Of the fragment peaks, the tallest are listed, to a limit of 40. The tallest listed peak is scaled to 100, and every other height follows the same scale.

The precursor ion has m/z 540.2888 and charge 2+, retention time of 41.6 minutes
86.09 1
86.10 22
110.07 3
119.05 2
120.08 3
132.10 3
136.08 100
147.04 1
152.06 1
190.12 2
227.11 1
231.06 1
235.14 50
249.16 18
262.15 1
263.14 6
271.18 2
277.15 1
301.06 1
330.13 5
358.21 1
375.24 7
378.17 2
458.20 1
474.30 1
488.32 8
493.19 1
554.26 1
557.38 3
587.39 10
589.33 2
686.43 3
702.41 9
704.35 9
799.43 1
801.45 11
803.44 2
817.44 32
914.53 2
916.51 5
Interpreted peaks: y1 = 132.10; y3 = 375.24; y4 = 488.32; y5 = 587.39; y6 = 702.41; y7 = 817.44; y8 = 916.51; b2 = 263.14; b3 = 378.17; b4 = 493.19; y2-NH3 = 271.18; y3-NH3 = 358.21; y7-H2O = 799.43; a2 = 235.14; int DD = 231.06; int VDD = 330.13; L/I immonium = 86.10; Y immonium = 136.08
Candidate: YVDDVISRI 99%
Mods: none
Monoisotopic mass: 1078.5659 Da
Precursor mass error: -2.6 ppm
Explained intensity: 79%
Source protein: Mediator of RNA polymerase II transcription subunit 27 (MED27, Q6P2C8)
Residues: 161-169
Neutral mass: 1078.563 Da

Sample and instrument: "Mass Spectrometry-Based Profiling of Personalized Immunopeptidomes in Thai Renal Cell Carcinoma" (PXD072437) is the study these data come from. Taxon: Homo sapiens. Sample details: material: kidney tumour tissue; clinical group: renal cell carcinoma; extract: HLA class I immunopeptides (W6/32 immunoprecipitation); fraction: 4. Note that the peptides were measured with no protease digestion. Tandem mass spectra were obtained on Q Exactive HF.